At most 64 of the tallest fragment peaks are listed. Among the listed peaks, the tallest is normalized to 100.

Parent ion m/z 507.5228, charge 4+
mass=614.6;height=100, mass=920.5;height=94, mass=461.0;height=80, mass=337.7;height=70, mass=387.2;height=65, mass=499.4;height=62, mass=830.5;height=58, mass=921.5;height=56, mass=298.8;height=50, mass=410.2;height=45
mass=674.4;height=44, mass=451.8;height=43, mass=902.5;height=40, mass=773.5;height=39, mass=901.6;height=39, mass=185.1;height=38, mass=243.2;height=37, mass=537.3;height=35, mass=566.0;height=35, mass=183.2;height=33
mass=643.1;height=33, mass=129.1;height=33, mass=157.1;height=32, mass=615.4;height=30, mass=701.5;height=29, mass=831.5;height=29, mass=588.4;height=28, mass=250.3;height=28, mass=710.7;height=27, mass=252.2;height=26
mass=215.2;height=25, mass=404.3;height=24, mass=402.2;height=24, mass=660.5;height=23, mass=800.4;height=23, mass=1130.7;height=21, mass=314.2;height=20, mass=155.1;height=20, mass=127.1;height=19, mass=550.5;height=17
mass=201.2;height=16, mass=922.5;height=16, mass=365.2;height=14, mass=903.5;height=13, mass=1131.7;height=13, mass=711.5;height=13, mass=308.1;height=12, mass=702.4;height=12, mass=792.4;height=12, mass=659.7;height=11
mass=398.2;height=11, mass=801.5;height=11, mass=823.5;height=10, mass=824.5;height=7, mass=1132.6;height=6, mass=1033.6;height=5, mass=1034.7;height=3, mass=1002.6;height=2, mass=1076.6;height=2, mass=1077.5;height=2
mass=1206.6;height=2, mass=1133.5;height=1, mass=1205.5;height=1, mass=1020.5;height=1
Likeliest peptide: SKDAPPFGPPIPNGTTFRK (99%)
Elemental formula: C93H143N25O26
Calculated monoisotopic mass: 2026.0636 Da
Precursor error: -0.7 ppm
Intensity explained: 43%
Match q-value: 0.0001
Protein: Signal-induced proliferation-associated 1-like protein 3 (Sipa1l3, G3X9J0)
Position in protein: 764-782
Species: Mus musculus
Observed mass: 2026.062 Da
Identified fragments:
mass=614.6;height=100 [y11^2], mass=920.5;height=94 [y8], mass=461.0;height=80 [y8^2], mass=337.7;height=70 [?], mass=387.2;height=65 [?], mass=499.4;height=62 [b5], mass=830.5;height=58 [?], mass=921.5;height=56 [y8+i], mass=298.8;height=50 [b6^2], mass=410.2;height=45 [y11^3]
mass=674.4;height=44 [?], mass=451.8;height=43 [?], mass=902.5;height=40 [?], mass=773.5;height=39 [?], mass=901.6;height=39 [?], mass=185.1;height=38 [?], mass=243.2;height=37 [?], mass=537.3;height=35 [?], mass=566.0;height=35 [y10^2], mass=183.2;height=33 [?]
mass=643.1;height=33 [y12^2], mass=129.1;height=33 [y1-H2O], mass=157.1;height=32 [?], mass=615.4;height=30 [?], mass=701.5;height=29 [?], mass=831.5;height=29 [?], mass=588.4;height=28 [?], mass=250.3;height=28 [b5^2], mass=710.7;height=27 [?], mass=252.2;height=26 [?]
mass=215.2;height=25 [?], mass=404.3;height=24 [?], mass=402.2;height=24 [b4], mass=660.5;height=23 [?], mass=800.4;height=23 [b8], mass=1130.7;height=21 [y10], mass=314.2;height=20 [b3-NH3], mass=155.1;height=20 [?], mass=127.1;height=19 [?], mass=550.5;height=17 [?]
mass=201.2;height=16 [?], mass=922.5;height=16 [?], mass=365.2;height=14 [?], mass=903.5;height=13 [?], mass=1131.7;height=13 [y10+i], mass=711.5;height=13 [?], mass=308.1;height=12 [?], mass=702.4;height=12 [?], mass=792.4;height=12 [?], mass=659.7;height=11 [b13^2]
mass=398.2;height=11 [?], mass=801.5;height=11 [b8+i], mass=823.5;height=10 [y7], mass=824.5;height=7 [?], mass=1132.6;height=6 [?], mass=1033.6;height=5 [y9], mass=1034.7;height=3 [y9+i], mass=1002.6;height=2 [?], mass=1076.6;height=2 [?], mass=1077.5;height=2 [?]
mass=1206.6;height=2 [?], mass=1133.5;height=1 [?], mass=1205.5;height=1 [?], mass=1020.5;height=1 [?]

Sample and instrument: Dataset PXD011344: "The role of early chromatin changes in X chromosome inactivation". The origin of the sample is Mus musculus. Recorded for this sample: strain: TX1072 female embryonic stem cell line or derived clone; material: embryonic stem cell nuclear extract; extract: anti-FLAG immunoprecipitation, on-bead digest. Protease used: trypsin. MS2 spectra: HCD, acquired on Orbitrap Fusion. Fragment m/z values are accurate only to about 0.5.